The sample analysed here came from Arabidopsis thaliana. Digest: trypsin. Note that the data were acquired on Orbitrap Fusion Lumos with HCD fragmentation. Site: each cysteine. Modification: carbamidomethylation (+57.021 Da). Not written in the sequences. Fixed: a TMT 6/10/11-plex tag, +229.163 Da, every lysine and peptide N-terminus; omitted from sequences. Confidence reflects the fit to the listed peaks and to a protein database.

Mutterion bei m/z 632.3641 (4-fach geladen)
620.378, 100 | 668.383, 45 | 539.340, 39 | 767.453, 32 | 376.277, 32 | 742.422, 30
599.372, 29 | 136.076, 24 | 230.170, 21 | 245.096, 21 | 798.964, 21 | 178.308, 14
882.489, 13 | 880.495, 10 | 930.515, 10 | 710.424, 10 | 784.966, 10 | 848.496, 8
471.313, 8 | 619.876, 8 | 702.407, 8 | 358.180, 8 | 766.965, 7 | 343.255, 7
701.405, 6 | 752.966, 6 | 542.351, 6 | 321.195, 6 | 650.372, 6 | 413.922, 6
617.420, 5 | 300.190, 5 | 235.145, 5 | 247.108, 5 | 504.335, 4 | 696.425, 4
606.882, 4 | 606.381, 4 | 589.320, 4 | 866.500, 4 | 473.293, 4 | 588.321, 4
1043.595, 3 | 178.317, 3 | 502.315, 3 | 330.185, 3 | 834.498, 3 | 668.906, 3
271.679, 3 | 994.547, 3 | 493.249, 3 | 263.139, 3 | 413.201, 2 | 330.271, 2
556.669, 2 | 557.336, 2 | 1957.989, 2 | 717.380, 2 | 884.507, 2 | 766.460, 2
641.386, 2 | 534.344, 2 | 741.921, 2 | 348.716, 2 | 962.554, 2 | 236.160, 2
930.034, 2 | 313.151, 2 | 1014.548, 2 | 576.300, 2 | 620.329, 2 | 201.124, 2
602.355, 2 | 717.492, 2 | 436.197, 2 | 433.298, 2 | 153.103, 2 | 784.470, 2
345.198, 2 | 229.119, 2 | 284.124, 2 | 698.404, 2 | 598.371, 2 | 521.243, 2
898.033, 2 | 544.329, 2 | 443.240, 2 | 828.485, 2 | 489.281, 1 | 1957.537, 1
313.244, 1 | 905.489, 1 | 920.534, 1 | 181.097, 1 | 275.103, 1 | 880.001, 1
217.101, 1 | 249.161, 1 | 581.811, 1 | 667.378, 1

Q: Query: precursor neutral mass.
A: The expression (m/z − 1.00728) × 4 evaluates to 2525.427 Da.

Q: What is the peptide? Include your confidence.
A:
1) IQAGPADKPM(ox)IYVEYK - high, 99%

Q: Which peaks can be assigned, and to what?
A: y1 376.28; y2 539.34; y3 668.38; y5 930.52; y6 1043.60; b1 343.26; b2 471.31; b3 542.35; b4 599.37; b5 696.43; b7 882.49; b8^2+ 620.38; b9^2+ 668.91; b10^2+ 742.42; b11^2+ 798.96; b12^2+ 880.50; b13^2+ 930.03; b14^2+ 994.55; y3-H2O 650.37; internal VE-CO 201.12; internal PM(ox)-CO 217.10; internal VE 229.12; internal YV-CO 235.15; internal PM(ox) 245.10; internal YV 263.14; internal PAD 284.12; internal PM(ox)I 358.18; internal DK 473.29; internal PM(ox)IY 521.24; internal ADK 544.33; internal KPM(ox) 602.36; internal PADK 641.39; internal DKPM(ox) 717.38; immonium Y 136.08; whole tag 230.17

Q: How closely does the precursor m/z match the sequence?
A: Compared with the calculated m/z (632.3616), the error amounts to +4.0 ppm.